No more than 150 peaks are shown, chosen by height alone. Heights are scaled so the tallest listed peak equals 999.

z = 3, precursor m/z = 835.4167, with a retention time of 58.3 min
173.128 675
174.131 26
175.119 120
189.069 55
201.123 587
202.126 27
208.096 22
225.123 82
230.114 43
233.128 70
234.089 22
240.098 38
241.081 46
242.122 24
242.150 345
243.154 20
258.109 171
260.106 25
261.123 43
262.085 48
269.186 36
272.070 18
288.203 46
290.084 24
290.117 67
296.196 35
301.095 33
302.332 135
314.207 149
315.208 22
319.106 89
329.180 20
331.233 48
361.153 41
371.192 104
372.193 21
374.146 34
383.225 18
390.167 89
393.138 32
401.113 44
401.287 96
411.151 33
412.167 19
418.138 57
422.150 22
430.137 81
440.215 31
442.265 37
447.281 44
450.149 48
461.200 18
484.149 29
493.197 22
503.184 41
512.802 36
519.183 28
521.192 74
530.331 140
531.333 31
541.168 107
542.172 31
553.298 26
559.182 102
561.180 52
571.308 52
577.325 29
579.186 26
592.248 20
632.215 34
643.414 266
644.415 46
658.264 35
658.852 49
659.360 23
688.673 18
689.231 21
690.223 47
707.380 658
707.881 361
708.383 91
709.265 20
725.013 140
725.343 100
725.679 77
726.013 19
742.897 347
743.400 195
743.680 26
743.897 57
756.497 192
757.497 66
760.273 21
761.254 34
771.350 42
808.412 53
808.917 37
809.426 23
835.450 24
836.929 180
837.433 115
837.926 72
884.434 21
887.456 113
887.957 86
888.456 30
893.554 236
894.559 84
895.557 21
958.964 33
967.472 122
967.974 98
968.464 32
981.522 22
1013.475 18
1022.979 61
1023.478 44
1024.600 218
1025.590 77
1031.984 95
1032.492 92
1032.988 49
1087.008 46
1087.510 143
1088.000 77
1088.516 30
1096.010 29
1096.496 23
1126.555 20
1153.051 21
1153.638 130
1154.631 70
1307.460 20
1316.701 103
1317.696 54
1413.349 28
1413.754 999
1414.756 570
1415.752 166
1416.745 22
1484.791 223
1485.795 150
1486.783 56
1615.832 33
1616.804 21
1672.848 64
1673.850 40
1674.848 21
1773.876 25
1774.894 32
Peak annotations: 173.128 a(2); 174.131 a(2) M+1; 175.119 y(1); 189.069 internal GM; 201.123 b(2); 202.126 b(2) M+1; 230.114 internal QE-CO; 233.128 internal PY-CO; 234.089 internal C(cam)T-CO; 240.098 internal QE-H2O; 242.150 internal IQ; 243.154 internal IQ M+1; 258.109 internal QE; 260.106 internal GMA; 261.123 internal PY; 262.085 internal C(cam)T; 288.203 y(2); 290.117 internal TGM; 296.196 b(3)-H2O; 301.095 internal C(cam)TG-H2O; 314.207 b(3); 315.208 b(3) M+1; 319.106 internal C(cam)TG; 361.153 internal TGMA; 371.192 internal IQE; 372.193 internal IQE M+1; 390.167 internal PYE; 401.287 y(3); 418.138 internal QEC(cam); 442.265 b(4); 447.281 y(7)^2; 450.149 internal C(cam)TGM; 461.200 internal APYE; 512.802 y(8)^2; 519.183 internal QEC(cam)T; 530.331 y(4); 531.333 y(4) M+1; 553.298 b(5)-H2O; 571.308 b(5); 577.325 y(9)^2; 643.414 y(5); 644.415 y(5) M+1; 658.264 internal PYEMH; 658.852 y(10)^2; 707.380 y(11)^2; 707.881 y(11)^2 M+1; 708.383 y(11)^2 M+2; 742.897 y(12)^2; 743.400 y(12)^2 M+1; 743.897 y(12)^2 M+2; 756.497 y(6); 757.497 y(6) M+1; 771.350 internal PYEMHI; 808.412 y(13)^2; 808.917 y(13)^2 M+1; 887.456 y(15)^2; 887.957 y(15)^2 M+1; 888.456 y(15)^2 M+2; 893.554 y(7); 894.559 y(7) M+1; 895.557 y(7) M+2; 958.964 y(16)-NH3^2; 967.472 y(16)^2; 967.974 y(16)^2 M+1; 1022.979 y(17)-H2O^2; 1023.478 y(17)-H2O^2 M+1; 1024.600 y(8); 1031.984 y(17)^2; 1032.492 y(17)^2 M+1; 1032.988 y(17)^2 M+2; 1087.008 y(18)-H2O^2; 1087.510 y(18)-NH3^2; 1096.010 y(18)^2; 1153.638 y(9); 1316.701 y(10); 1317.696 y(10) M+1; 1413.754 y(11); 1414.756 y(11) M+1; 1415.752 y(11) M+2; 1416.745 y(11) M+3; 1484.791 y(12); 1485.795 y(12) M+1; 1615.832 y(13); 1672.848 y(14); 1673.850 y(14) M+1; 1674.848 y(14) M+2
Possible peptides:
1. SIIQEC(cam)TGMAPYEMHIIELLR [99%]
Molecular formula: C109H178N28O33S3
Share of listed intensity explained: 78%
Bond coverage: 19 of 20
From protein: LSU ribosomal protein L36E / Ribosomal protein L36-1 (QR46_0004, A0A132P0L3)
Observed mass: 2503.228 Da
Stretches of unproven order: S1-I2

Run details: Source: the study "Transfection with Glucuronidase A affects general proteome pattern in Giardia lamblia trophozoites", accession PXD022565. Sample source (organism): Giardia duodenalis assemblage B. The sample: strain: WBC6; material: trophozoites; genotype: wild type (untransfected); medium: modified TYI-S-33. Protein digestion was performed with trypsin. Run on Q Exactive HF, fragmented with HCD.